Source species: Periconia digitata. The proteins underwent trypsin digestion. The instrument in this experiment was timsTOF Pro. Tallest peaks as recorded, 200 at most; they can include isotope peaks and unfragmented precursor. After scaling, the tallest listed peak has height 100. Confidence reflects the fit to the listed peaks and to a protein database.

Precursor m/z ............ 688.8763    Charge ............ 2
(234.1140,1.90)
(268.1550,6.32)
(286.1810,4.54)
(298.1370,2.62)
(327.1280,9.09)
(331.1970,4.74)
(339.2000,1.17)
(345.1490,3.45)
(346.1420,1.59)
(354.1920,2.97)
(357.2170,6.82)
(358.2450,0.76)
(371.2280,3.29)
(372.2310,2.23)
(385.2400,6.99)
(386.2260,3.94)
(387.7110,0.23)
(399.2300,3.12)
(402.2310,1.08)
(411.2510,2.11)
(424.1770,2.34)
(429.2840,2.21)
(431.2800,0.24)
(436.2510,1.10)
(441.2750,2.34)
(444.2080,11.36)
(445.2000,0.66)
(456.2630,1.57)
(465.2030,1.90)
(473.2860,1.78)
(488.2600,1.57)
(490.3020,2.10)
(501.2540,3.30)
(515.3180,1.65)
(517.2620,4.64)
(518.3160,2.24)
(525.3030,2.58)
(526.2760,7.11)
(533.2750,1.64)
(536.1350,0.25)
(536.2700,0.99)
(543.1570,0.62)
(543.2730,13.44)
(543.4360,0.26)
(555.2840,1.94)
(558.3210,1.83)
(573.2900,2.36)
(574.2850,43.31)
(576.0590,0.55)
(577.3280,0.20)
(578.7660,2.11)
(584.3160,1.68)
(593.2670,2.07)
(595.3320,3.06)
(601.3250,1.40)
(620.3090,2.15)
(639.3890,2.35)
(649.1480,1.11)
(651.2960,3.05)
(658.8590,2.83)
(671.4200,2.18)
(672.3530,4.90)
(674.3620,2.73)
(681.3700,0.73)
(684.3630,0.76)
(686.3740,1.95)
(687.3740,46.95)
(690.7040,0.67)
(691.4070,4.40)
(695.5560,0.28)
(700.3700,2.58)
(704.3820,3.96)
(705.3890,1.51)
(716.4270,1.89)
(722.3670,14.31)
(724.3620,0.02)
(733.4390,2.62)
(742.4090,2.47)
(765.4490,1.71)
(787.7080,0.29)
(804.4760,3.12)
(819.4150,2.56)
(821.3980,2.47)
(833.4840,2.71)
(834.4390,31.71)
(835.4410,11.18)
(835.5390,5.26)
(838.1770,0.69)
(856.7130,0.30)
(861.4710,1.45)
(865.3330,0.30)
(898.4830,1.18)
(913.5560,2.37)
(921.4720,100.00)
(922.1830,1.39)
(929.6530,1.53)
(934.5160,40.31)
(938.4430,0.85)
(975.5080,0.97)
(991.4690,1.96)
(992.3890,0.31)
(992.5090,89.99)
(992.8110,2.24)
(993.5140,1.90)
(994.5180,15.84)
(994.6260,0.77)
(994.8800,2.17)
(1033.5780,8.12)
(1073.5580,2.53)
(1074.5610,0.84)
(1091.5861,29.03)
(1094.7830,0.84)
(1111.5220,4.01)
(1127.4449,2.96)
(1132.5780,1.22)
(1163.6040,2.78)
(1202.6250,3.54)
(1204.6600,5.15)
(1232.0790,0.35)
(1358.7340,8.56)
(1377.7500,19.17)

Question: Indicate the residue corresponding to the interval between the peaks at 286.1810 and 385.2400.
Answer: The interval measures 99.0590 and matches valine (V), residue mass 99.0684.

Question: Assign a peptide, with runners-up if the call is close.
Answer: ATLVASFLGDQVR
Assignment confidence: 99%

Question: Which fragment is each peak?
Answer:
y4+ 517.2620
y5+ 574.2850
y7+ 834.4390
y8+ 921.4720
y9+ 992.5090
y10+ 1091.5861
y11+ 1204.6600
b3+ 286.1810
b4+ 385.2400
b10+ 975.5080
b12+ 1202.6250
y10-H2O+ 1073.5580
b6-H2O+ 525.3030
internal LVAS 371.2280
y7+ 13C 835.4410
y9+ 13C 993.5140
y10-H2O+ 13C 1074.5610

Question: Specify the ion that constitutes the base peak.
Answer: It is y8+ at m/z 921.4720: the last 8 residues (SFLGDQVR), charge 1+.

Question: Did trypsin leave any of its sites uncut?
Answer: None.

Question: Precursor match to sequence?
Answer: Computed m/z 688.8803, giving -5.7 ppm error.

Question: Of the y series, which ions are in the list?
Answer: y4, y5, y7, y8, y9, y10 and y11.